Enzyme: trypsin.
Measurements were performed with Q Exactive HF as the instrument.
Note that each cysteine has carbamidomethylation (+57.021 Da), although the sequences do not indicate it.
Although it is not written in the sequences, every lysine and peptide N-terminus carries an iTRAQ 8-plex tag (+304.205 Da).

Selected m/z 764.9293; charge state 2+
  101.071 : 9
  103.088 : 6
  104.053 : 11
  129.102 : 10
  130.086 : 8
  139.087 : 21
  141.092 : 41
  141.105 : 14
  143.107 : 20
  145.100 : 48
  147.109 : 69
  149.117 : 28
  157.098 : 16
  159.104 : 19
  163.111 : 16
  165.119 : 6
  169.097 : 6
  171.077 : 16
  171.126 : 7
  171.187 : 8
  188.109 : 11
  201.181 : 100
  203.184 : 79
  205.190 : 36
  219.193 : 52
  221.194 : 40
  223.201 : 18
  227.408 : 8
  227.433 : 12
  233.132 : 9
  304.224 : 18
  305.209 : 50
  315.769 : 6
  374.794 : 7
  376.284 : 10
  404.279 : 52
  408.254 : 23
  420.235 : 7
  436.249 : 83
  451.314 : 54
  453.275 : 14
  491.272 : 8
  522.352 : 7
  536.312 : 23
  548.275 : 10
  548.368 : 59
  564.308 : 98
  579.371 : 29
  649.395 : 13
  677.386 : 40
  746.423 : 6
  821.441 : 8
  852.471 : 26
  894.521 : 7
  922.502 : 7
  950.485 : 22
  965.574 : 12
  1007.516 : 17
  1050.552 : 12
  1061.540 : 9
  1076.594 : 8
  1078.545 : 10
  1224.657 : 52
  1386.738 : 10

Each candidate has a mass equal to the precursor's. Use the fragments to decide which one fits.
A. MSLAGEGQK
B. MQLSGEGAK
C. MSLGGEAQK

B. b and y ions that find a matching peak: 5 for A, 11 for B and 5 for C.

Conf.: 0.99
Ions assigned:
y1 451.31
y2 522.35
y3 579.37
y6 852.47
b1 436.25
b2 564.31
b3 677.39
b5 821.44
b6 950.49
b7 1007.52
b8 1078.55
y8-NH3 1076.59
b4-H2O 746.42
a1 408.25
a2 536.31
a3 649.40
a8 1050.55
Imm-Q 101.07
Imm-M 104.05
intact tag 305.21